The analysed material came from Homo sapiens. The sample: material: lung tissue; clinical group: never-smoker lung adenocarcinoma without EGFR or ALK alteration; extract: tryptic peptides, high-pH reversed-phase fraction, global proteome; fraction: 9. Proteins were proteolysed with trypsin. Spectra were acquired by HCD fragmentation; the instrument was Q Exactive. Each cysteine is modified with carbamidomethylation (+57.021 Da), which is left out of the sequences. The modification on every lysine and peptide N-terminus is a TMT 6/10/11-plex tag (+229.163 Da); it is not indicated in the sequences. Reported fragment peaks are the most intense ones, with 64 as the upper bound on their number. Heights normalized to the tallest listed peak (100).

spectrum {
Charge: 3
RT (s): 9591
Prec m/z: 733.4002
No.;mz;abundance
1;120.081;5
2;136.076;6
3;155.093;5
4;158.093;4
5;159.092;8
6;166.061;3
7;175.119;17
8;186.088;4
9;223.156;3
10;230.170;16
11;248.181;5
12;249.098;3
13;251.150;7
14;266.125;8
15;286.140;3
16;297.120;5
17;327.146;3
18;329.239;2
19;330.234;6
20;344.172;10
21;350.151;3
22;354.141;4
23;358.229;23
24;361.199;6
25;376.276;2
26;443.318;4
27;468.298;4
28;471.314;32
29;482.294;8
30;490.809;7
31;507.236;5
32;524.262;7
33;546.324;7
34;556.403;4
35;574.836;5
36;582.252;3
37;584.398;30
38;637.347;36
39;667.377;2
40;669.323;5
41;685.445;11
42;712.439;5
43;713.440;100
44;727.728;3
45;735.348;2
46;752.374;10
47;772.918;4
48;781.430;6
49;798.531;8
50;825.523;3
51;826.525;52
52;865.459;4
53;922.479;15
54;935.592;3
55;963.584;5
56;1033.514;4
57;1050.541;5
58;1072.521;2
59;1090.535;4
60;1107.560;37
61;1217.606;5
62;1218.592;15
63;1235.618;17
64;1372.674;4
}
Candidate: QLLELHQGQGLDIYWR
Match confidence: 99%
Monoisotopic mass: 2197.1847 Da
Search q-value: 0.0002
From protein: Geranylgeranyl pyrophosphate synthase (GGPS1, O95749)
Location: 118-133
Species: Homo sapiens
Measured neutral mass: 2197.179 Da
Residues whose order the peaks leave open: none
Annotation: imm. Y = 136.076; y1-NH3 = 158.093; imm. W = 159.092; y1 = 175.119; internal QG = 186.088; internal LH-CO = 223.156; cleaved tag = 230.170; internal LH = 251.150; internal HQ = 266.125; internal GLD = 286.140; a1 = 330.234; y2-NH3 = 344.172; internal YW = 350.151; b1 = 358.229; y2 = 361.199; a2 = 443.318; b2 = 471.314; b6++ = 482.294; y3-NH3 = 507.236; y3 = 524.262; b7++ = 546.324; a3 = 556.403; b8++ = 574.836; b3 = 584.398; y4 = 637.347; b10++ = 667.377; a4 = 685.445; b4 = 713.440; p-NH3+++ = 727.728; y5-NH3 = 735.348; y5 = 752.374; b12-NH3++ = 772.918; b12++ = 781.430; a5 = 798.531; b5 = 826.525; y6 = 865.459; y7 = 922.479; a6 = 935.592; b6 = 963.584; y8-NH3 = 1033.514; y8 = 1050.541; y9-NH3 = 1090.535; y9 = 1107.560; y10-H2O = 1217.606; y10-NH3 = 1218.592; y10 = 1235.618; y11 = 1372.674